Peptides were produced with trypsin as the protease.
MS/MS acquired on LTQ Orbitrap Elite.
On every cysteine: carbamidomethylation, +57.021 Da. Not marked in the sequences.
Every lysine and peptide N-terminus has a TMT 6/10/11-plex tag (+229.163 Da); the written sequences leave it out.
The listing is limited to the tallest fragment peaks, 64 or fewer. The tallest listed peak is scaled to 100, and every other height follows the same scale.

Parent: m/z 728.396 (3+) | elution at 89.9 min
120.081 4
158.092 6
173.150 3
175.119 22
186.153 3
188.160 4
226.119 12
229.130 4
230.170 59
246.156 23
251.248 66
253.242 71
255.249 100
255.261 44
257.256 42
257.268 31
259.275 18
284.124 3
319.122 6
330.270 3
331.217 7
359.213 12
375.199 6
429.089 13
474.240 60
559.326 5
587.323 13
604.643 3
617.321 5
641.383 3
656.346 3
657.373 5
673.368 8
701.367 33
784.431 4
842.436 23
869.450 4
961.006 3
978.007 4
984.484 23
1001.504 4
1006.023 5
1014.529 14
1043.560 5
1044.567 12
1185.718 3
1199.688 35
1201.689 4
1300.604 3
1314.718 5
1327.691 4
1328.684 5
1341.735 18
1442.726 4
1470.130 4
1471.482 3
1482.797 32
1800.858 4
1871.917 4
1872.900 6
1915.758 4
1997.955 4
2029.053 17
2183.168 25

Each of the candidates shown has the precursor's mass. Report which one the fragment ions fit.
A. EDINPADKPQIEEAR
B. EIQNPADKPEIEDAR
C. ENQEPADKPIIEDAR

Best fit: A

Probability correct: 0.99
Assignments:
- y1-NH3, 158.092
- y1, 175.119
- y2-NH3, 229.130
- intact tag, 230.170
- y2, 246.156
- internal PAD, 284.124
- a1, 331.217
- b1, 359.213
- y3, 375.199
- b2, 474.240
- a3, 559.326
- b3, 587.323
- y5, 617.321
- internal PADK, 641.383
- a4, 673.368
- b4, 701.367
- y7, 842.436
- b6, 869.450
- b13-NH3(2+), 961.006
- b7, 984.484
- y8, 1199.688
- y9, 1314.718
- b8, 1341.735
- y11, 1482.797
- prec, 2183.168